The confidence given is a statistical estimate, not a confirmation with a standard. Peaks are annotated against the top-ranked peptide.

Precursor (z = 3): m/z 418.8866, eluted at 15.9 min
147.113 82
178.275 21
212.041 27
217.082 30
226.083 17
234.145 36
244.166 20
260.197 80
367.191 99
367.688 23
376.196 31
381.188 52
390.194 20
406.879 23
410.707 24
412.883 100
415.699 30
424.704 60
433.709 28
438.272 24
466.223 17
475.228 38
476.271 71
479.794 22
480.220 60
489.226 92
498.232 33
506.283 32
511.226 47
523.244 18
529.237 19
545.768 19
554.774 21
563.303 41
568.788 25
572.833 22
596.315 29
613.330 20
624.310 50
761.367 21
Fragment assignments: 147.113 (y1); 260.197 (y2); 476.271 (y4); 613.330 (y5); 506.283 (y8 2+); 563.303 (y9 2+); 529.237 (b4); 390.194 (b6 2+); 433.709 (b7 2+); 498.232 (b8 2+); 554.774 (b9 2+); 226.083 (b2-H2O); 511.226 (b4-H2O); 624.310 (b5-H2O); 761.367 (b6-H2O); 381.188 (b6-H2O 2+); 424.704 (b7-H2O 2+); 489.226 (b8-H2O 2+); 545.768 (b9-H2O 2+); 412.883 (precursor-H2O 3+); 217.082 (SE internal)
Best match: ENERLHSELK
Confidence: almost certain, 99%
Modifications: none; Molecular formula: C52H87N17O19; Theoretical neutral mass: 1253.6364 Da; Explained intensity: 61%; Source protein: Sodium channel and clathrin linker 1 (SCLT1, Q96NL6); Protein's organism: Homo sapiens; Neutral mass: 1253.638 Da; Residues the ladder does not order: E3-R4

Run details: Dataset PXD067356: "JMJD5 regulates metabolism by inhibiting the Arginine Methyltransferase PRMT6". Species listed for the study: Homo sapiens and Mus musculus. Experimental condition: genotype: JMJD5 catalytically dead mutant. The peptides result from digestion with trypsin. Precursors were fragmented using HCD; instrument: Orbitrap Fusion Lumos.